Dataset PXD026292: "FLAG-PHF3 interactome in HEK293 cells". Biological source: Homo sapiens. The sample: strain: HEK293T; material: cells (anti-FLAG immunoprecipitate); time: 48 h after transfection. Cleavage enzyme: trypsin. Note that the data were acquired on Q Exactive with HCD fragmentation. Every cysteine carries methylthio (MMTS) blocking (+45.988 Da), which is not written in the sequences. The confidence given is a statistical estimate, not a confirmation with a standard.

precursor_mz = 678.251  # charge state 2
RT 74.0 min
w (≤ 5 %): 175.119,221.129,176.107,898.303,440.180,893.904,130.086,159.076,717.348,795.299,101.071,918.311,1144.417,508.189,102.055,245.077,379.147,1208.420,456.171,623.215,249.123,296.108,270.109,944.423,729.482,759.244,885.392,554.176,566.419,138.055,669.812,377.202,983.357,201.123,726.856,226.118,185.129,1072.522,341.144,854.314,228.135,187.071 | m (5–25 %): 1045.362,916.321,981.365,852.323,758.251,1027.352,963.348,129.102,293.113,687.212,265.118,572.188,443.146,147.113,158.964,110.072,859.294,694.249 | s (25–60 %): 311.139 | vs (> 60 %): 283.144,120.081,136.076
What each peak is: 147.113: y1 | 296.108: y2 | 443.146: y3 | 572.188: y4 | 687.212: y5 | 758.251: y6 | 859.294: y7 | 916.321: y8 | 1045.362: y9 | 1208.420: y10 | 311.139: b2 | 440.180: b3 | 129.102: y1-H2O | 130.086: y1-NH3 | 379.147: y3-CH4SO | 508.189: y4-CH4SO | 554.176: y4-H2O | 623.215: y5-CH4SO | 694.249: y6-CH4SO | 795.299: y7-CH4SO | 852.323: y8-CH4SO | 898.303: y8-H2O | 981.365: y9-CH4SO | 1027.352: y9-H2O | 283.144: a2 | 159.076: internal GT | 187.071: internal EG | 245.077: internal DE | 265.118: internal YE-CO | 293.113: internal YE | 102.055: Imm-E | 120.081: Imm-F | 136.076: Imm-Y
Candidates, best first:
1) FYEGTADEM[Oxidation]CK, 99%
Calculated monoisotopic mass: 1354.4880 Da | Cleavages seen: 10 of 10 | Protein: Hydroxyacylglutathione hydrolase, mitochondrial (HAGH, Q16775) | Residues: 192-202 | Taxon: Homo sapiens